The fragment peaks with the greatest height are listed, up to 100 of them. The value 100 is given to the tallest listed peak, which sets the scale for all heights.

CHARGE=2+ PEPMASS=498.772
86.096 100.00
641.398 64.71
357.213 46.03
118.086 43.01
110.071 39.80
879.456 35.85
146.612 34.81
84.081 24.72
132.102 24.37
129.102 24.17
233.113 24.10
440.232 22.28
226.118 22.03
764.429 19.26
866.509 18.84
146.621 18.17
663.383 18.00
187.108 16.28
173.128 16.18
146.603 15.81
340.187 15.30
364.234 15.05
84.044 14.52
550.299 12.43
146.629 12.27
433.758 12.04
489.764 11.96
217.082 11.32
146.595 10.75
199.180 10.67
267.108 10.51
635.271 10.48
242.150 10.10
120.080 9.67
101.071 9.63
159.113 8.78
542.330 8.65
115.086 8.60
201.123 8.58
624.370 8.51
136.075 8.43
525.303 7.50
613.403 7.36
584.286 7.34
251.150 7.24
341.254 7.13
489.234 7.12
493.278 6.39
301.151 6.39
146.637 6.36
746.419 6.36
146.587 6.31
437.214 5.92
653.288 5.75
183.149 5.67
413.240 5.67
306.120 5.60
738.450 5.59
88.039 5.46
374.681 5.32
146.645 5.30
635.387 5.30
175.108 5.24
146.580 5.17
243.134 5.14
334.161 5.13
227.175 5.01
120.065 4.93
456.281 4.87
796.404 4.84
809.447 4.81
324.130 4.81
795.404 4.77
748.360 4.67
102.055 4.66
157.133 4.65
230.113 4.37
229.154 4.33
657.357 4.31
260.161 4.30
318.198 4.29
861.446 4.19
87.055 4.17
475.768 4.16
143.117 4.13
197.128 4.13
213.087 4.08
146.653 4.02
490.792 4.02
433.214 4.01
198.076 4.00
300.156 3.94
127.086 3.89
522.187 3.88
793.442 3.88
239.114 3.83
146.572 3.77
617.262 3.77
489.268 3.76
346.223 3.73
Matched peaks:
immonium L/I	86.096
y1	118.086
immonium H	110.071
b8	879.456
y2	233.113
b8(2+)	440.232
b7	764.429
b6	663.383
b3	364.234
immonium E-H2O	84.044
b5	550.299
parent-H2O(2+)	489.764
a2	199.180
b4	493.278
b7-H2O	746.419
internal LHEG	437.214
internal HEG-H2O	306.120
immonium D	88.039
a6	635.387
y3	334.161
b2	227.175
internal HEG	324.130
immonium E	102.055
b8-H2O	861.446
internal EGL	300.156
b3-H2O	346.223
Top candidate: LLHEGLTDV
ID confidence: 0.99
Explained intensity: 38%; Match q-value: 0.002; Protein: F-box/LRR-repeat protein 18 (FBXL18, Q96ME1); Species: Homo sapiens; Stretches of unproven order: none

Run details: The biological material was derived from Homo sapiens. The experiment did not involve protease digestion of the sample. Acquisition: HCD on Orbitrap Fusion.